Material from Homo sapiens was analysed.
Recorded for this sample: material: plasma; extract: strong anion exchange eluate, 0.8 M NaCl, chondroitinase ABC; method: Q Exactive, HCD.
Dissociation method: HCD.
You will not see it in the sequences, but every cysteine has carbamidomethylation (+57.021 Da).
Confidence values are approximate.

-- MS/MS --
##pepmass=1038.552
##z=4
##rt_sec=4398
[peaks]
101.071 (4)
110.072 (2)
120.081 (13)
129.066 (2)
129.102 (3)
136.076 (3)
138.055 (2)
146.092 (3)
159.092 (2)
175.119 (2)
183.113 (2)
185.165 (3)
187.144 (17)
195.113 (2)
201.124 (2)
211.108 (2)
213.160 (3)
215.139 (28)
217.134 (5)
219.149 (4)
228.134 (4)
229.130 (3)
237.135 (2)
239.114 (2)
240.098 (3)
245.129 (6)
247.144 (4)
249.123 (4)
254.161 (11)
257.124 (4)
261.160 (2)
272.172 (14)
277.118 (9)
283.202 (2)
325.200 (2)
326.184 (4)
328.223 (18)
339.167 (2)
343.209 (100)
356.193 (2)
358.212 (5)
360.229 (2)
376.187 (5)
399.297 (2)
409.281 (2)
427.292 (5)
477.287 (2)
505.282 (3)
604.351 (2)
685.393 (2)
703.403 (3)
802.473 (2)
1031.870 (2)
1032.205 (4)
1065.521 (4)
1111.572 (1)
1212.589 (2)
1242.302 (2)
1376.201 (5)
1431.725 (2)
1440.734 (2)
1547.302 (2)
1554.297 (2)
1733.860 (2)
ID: TLLVFEVQQPFLFVLWDQQHKFPVFMGRVYDPRA [tentative, 60%]; alternatively something else [tentative, 40%]
Peaks accounted for: 343.21 [y3+], 215.14 [b2+], 328.22 [b3+], 187.14 [a2+], 120.08 [immonium F], 254.16 [PR internal], 277.12 [FE internal], 245.13 [PF internal], 376.19 [VFE internal], 427.29 [b4+], 217.13 [PF-CO internal], 358.21 [PFL internal], 219.15 [VF-CO internal], 101.07 [immonium Q], 326.18 [y3-NH3+], 249.12 [FE-CO internal], 228.13 [VQ internal], 247.14 [VF internal], 257.12 [QQ internal], 1032.21 [y25+++ M+1], 185.17 [LV-CO internal], 136.08 [immonium Y], 505.28 [PFLF internal], 213.16 [LV internal], 703.40 [b6+], 229.13 [y2-NH3+], 159.09 [immonium W], 110.07 [immonium H], 399.30 [a4+], 685.39 [b6-H2O+], 1547.30 [y25++], 261.16 [FL internal], 604.35 [PFLFV internal], 360.23 [LVF internal], 325.20 [y3-H2O+], 802.47 [b7+], 1031.87 [y25+++], 1242.30 [y30+++], 356.19 [VQQ internal], 409.28 [b4-H2O+]